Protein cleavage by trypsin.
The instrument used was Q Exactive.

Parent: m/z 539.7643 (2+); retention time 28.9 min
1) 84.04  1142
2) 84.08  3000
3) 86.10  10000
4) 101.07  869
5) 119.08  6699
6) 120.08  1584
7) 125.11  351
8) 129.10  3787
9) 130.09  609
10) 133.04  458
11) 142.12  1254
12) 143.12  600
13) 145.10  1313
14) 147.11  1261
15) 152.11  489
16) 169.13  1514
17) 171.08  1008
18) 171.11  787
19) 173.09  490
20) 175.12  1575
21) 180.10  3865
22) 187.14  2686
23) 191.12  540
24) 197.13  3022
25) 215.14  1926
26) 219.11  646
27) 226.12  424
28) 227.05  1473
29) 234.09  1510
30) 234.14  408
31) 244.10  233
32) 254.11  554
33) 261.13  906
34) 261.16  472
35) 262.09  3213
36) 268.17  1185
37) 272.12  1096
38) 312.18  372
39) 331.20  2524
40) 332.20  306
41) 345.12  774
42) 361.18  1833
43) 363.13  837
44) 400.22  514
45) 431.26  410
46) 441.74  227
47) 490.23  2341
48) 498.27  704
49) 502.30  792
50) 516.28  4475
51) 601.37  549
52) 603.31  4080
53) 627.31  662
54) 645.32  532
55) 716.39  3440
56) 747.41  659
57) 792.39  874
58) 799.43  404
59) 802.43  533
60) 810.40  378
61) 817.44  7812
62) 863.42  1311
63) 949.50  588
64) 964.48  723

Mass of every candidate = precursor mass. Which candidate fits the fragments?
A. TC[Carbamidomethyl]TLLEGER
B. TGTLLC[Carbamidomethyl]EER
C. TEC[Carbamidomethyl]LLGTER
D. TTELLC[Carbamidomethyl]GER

Choice A (TC[Carbamidomethyl]TLLEGER). Compare the matched b and y ions: 8 for A, 1 for B, 1 for C and 2 for D.

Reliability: 0.99
Explained peaks:
mz,ion
86.10,imm(L/I)
817.44,y7
603.31,y5
716.39,y6
262.09,b2
490.23,y4
361.18,y3
175.12,y1
234.09,a2
84.04,imm(E-H2O)
363.13,b3
345.12,b3-H2O
400.22,y7-H2O++
133.04,imm(C(cam))
799.43,y7-H2O
Probably co-isolated: IM[Oxidation]TDVAGNIK, 2+, precursor 539.28. Ions: y1 147.11, b2 261.13, y4 431.26, y5 502.30, y6 601.37, y9 964.48